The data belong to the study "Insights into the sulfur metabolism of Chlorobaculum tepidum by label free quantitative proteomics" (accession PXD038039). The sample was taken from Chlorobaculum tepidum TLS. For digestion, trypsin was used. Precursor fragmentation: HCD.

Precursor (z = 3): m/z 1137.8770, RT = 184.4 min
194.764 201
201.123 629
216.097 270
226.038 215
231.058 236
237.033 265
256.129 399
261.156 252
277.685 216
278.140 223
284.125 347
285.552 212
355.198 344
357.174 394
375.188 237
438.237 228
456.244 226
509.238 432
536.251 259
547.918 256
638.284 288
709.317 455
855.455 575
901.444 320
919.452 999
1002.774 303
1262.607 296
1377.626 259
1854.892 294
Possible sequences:
1) TVSSVVSSFFATSQLSQFMDQTNPLAEM(ox)TNK 90%
Formula: C147H231N37O52S2
Share of listed intensity explained: 58%
Bonds covered: 9 of 30
Protein: DNA-directed RNA polymerase subunit beta (rpoB, Q8KG15)
Residues: 485-515
Assigned peaks:
  201.12 b2
  216.10 int SQ
  261.16 y2
  357.17 b4-H2O
  375.19 b4
  456.24 b5-H2O
  509.24 y4
  638.28 y5
  709.32 y6
  855.46 y8-CH4SO
  901.44 y8-H2O
  919.45 y8
  1262.61 y11
  1377.63 y12